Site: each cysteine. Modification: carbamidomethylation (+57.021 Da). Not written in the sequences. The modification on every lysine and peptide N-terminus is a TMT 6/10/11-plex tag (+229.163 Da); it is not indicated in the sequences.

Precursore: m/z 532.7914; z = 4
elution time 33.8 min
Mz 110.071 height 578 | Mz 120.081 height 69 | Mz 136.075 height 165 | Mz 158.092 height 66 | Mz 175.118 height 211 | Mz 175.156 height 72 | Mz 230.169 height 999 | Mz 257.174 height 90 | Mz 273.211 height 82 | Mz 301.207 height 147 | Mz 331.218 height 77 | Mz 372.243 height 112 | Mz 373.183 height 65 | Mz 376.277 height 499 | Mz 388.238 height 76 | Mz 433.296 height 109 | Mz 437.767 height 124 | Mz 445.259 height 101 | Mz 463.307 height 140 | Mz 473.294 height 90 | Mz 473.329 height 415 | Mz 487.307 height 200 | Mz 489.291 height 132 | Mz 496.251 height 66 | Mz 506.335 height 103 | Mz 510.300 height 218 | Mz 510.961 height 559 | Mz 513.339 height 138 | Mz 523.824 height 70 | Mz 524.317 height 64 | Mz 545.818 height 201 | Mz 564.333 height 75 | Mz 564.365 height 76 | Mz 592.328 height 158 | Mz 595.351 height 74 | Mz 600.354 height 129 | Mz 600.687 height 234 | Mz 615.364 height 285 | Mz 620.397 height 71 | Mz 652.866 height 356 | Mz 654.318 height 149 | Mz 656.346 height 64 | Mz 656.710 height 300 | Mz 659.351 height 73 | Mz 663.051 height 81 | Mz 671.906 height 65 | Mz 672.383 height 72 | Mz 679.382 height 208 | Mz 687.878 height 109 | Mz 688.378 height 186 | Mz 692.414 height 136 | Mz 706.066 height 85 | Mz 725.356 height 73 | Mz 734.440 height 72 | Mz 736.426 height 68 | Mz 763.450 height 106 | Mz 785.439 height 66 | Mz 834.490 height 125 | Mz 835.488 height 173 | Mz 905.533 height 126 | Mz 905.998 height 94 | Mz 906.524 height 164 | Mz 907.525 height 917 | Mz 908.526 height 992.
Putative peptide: RPLHSAQAVDVASASSFR
Probability: 90%
Elemental formula: C89[13C]4H151N28[15N]O28; Calculated monoisotopic mass: 2127.1388 Da; Bonds covered: 8 of 17; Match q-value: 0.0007; From protein: Aminopeptidase B (Rnpep, Q8VCT3); Protein positions: 15-32; Organism: Mus musculus; Measured neutral mass: 2127.136 Da; Residues the ladder does not order: R1-Q7, S13-A14, S15-F17
Interpreted peaks:
110.07	imm. H
120.08	imm. F
158.09	y1-NH3
175.12	y1
230.17	whole tag
496.25	y4
510.30	b7²⁺
545.82	b8²⁺
595.35	b9²⁺
652.87	b10²⁺
654.32	y6
725.36	y7

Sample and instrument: The sample under study is from Mus musculus. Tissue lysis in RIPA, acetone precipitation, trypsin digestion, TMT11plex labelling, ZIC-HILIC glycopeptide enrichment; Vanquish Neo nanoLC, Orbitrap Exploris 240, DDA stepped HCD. Recorded for this sample: strain: C57BL/6N; sex: male and female mixed in TMT set. Digestion was done with trypsin. Instrument: Orbitrap Exploris 240; fragmentation: HCD.